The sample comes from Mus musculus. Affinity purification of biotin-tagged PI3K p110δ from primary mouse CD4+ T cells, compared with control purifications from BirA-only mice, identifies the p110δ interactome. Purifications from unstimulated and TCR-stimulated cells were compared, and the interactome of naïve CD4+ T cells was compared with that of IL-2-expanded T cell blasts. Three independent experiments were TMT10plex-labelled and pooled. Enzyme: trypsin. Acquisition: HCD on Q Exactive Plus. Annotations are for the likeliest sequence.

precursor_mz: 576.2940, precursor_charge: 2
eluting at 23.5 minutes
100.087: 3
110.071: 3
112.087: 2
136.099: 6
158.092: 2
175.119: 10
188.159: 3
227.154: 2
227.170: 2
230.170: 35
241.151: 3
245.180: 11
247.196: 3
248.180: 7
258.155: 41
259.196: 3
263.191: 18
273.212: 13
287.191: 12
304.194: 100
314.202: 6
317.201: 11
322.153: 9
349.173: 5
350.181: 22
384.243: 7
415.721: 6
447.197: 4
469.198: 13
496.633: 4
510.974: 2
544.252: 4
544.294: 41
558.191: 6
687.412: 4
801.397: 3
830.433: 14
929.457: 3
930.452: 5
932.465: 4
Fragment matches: 175.12 = y1; 322.15 = y2; 287.19 = b1; 384.24 = b2; 830.43 = b6; 415.72 = b6^2+; 158.09 = y1-NH3; 258.16 = y2-CH4SO; 801.40 = y7-CH4SO; 259.20 = a1; 544.29 = precursor-CH4SO^2+; 110.07 = H immonium; 112.09 = R-NH3 immonium; 230.17 = cleaved tag
Candidates:
#1 (tmt)-GPPPHDM(ox)R (90%)
Calculated monoisotopic mass: 1150.5756 Da; Backbone bonds with an ion: 4 of 7; Species: Mus musculus; Neutral mass: 1150.573 Da; Order taken from the database: P3-D6